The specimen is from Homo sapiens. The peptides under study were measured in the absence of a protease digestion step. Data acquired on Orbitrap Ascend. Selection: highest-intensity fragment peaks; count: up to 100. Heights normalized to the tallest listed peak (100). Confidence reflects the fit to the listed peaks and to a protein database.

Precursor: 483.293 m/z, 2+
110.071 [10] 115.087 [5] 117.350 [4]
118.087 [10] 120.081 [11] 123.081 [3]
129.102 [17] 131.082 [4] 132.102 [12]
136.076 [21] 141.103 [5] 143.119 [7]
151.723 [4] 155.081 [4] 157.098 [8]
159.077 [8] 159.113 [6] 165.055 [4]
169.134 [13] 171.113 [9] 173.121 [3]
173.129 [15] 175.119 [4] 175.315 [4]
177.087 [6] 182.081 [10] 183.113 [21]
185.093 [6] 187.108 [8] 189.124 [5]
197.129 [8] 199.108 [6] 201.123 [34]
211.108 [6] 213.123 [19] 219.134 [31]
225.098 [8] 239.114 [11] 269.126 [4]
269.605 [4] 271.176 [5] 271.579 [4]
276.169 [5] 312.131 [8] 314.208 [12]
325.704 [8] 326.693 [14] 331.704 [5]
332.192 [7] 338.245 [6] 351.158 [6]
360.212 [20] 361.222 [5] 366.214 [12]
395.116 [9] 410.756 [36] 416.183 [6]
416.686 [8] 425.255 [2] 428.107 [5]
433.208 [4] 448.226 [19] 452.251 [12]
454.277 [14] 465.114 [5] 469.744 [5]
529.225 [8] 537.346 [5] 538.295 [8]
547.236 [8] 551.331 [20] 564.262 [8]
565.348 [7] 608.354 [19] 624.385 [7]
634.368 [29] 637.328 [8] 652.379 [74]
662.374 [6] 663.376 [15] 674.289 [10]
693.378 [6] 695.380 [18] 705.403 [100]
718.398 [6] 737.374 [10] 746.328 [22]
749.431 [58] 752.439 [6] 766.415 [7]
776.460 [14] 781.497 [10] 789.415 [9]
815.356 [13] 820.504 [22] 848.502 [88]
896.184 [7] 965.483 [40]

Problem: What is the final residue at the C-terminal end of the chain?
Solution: Valine, symbol V.

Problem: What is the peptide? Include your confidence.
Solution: SPLRPTPVV (0.99)

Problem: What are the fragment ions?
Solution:
- y1, 118.087
- a2, 157.098
- b2, 185.093
- b5²⁺, 276.169
- y3, 314.208
- y6-H2O²⁺, 325.704
- b6²⁺, 326.693
- b7-H2O²⁺, 366.214
- b4, 454.277
- b5, 551.331
- int PLRPT, 565.348
- a6, 624.385
- b6-H2O, 634.368
- b6, 652.379
- b7, 749.431
- y7, 781.497
- a8, 820.504
- b8, 848.502

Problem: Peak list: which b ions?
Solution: b2, b4, b5, b6, b7 and b8.

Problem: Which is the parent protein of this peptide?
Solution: H2.0-like homeobox protein (HLX, Q14774), residues 91 to 99.

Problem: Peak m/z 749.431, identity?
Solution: m/z 749.431 is assigned as b7, that is, the first 7 residues (SPLRPTP), charge 1+.